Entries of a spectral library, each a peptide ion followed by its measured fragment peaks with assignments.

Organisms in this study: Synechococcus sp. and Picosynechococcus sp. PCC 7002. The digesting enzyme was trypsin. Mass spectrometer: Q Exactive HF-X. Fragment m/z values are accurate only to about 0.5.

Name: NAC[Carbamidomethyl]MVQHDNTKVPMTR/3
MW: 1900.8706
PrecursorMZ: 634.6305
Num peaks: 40
255.1 2
346.2 10 b3
473.8 9 y8^2
474.4 2
477.1 3 b4
504.3 61 y4
505.3 8 y4+i
531.4 9 y9^2
567.3 9
573.1 44 y14^3
596.9 30 y15^3
599.9 29 y10^2
600.5 17
603.4 21 y5
623.4 50
628.9 17 p-18^3
655.5 20
664.0 18 y11^2
691.5 10
699.9 16 b12^2
700.5 15
713.3 28 y12^2 or y6-18
714.1 26
770.3 4
771.2 5
779.1 69 y13^2
780.0 8
783.9 2
841.3 3 b7
850.3 13
851.0 8
859.1 100 y14^2
859.9 16
894.7 3 y15^2
899.3 9
900.1 8
946.5 3 y8
956.2 5 b8
1171.5 2 b10
1195.5 3
Est. probability: 99%

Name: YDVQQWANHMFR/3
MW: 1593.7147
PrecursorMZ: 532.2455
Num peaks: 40
207.4 1
228.4 1
233.5 6
251.4 5 a2
278.9 2
279.5 13 b2
280.4 2
296.3 1
322.6 1
353.2 2
378.5 3 b3
379.8 2
388.7 7
434.4 2
440.1 9
453.5 2
481.1 4
481.7 12
482.7 2
506.5 2 b4
521.1 7
536.7 12
537.6 5
545.4 10 y8^2
546.1 8
592.7 2
600.8 23
601.6 10
609.6 25 y9^2
610.6 4
641.7 3
659.2 100 y10^2
659.9 29
660.5 3
667.5 2
707.8 3 y11-18^2
716.6 33 y11^2
717.5 6
721.5 2
775.4 2
Est. probability: 99%

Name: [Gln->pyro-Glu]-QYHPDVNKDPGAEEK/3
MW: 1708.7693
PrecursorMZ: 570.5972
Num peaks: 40
226.2 3
258.2 5
276.2 7 y2
315.8 7 y6^2
373.2 3 y7^2
384.3 5
412.2 32 b3
413.3 4 b3+i
437.3 3 y8^2
465.8 3
474.5 5
479.4 7
531.6 11
532.4 16
540.8 100 b9^2
541.8 10
543.7 19 y10^2
544.4 10
559.2 7
564.9 9 p-18^3
624.1 12 b5
625.1 5 b5+i
630.3 74 y6
631.3 21 y6+i
641.0 5
650.0 88 y12^2
651.0 18
669.3 11
709.2 6
717.9 36 b13^2
718.9 4
723.3 7 b6
724.3 3 b6+i
745.4 12 y7
782.6 7 b14^2
790.0 3
837.2 7
838.4 3
965.3 5 b8
1080.4 4 b9
Est. probability: 99%

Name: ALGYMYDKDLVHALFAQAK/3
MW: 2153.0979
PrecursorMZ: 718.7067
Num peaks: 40
443.4 55 y8^2
444.0 27
503.4 15
549.7 40 y10^2
564.4 32 y5
573.7 19
584.2 14 y15^3
589.1 17
635.9 21
638.7 25 y16^3
657.4 81
658.1 77
670.9 34 y12^2
671.5 29
677.5 53 y6
695.3 33 y18^3 or b12-18^2
703.8 37 b12^2
707.1 57
748.5 70 y7
749.6 24 y7+i
781.2 26
794.4 19
810.1 45 y14^2
810.8 43
822.9 78
823.6 39
847.7 28
875.9 70 y15^2
876.7 24
878.8 19
879.7 40
885.6 39 y8
953.2 26
985.8 100 y17^2
986.7 30
1004.3 16
1005.0 16
1057.5 20 b9
1269.7 20 b11
1270.7 15 b11+i
Est. probability: 99%